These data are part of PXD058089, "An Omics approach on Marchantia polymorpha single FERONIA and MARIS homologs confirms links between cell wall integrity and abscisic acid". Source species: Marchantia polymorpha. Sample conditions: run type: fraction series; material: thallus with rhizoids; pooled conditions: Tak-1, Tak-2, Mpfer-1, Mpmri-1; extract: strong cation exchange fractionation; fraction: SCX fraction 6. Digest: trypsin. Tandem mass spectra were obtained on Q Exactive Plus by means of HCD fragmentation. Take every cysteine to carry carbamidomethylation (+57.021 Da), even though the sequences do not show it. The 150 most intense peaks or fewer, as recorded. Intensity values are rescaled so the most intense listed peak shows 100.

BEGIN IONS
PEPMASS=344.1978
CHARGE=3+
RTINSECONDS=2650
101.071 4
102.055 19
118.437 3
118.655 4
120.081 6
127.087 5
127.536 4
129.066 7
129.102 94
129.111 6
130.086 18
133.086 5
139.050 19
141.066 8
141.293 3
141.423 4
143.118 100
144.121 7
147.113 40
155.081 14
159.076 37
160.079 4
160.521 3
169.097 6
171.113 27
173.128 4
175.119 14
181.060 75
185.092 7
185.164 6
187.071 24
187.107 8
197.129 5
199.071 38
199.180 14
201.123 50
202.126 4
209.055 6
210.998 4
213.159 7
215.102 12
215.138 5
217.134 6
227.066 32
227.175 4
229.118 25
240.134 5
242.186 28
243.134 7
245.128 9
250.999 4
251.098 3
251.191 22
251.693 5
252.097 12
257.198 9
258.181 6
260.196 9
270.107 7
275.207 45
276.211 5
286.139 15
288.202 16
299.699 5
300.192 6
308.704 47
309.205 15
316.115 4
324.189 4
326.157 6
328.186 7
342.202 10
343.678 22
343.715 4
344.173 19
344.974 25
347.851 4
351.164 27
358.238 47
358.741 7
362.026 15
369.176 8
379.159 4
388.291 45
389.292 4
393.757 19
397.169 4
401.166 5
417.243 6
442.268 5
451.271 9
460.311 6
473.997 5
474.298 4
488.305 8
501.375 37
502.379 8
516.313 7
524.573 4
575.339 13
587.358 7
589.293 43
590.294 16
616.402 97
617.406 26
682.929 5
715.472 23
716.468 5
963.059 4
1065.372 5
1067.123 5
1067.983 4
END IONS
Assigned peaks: y1 +K at 147.11; y2 +K at 275.21; y3 +I at 388.29; y4 +L at 501.38; y4^2+ at 251.19; y5 +D at 616.40; y5^2+ at 308.70; y6 +V at 715.47; y6^2+ at 358.24; y7^2+ +A at 393.76; y8^2+ +D at 451.27; b3 +EDA at 316.12; y1-H2O at 129.10; y1-NH3 at 130.09; y2-H2O at 257.20; y2-NH3 at 258.18; y5-H2O^2+ at 299.70; y5-NH3^2+ at 300.19; y8-H2O^2+ at 442.27; b2-H2O at 227.07; b4-H2O at 397.17; a1 at 102.06; internal DAV at 286.14; internal VDL at 328.19; internal DLI at 342.20; internal DAVD at 401.17; y4^2+ M+1 at 251.69; y2 M+1 at 276.21; y5^2+ M+1 at 309.21; y6^2+ M+1 at 358.74; y3 M+1 at 389.29; y4 M+1 at 502.38; y5 M+1 at 617.41
ID: EDAVDLIKK
ID confidence: almost certain
Molecular formula: C45H79N11O16; Monoisotopic mass: 1029.5706 Da; Precursor error: +0.9 ppm; Intensity explained: 43%; Observed mass: 1029.572 Da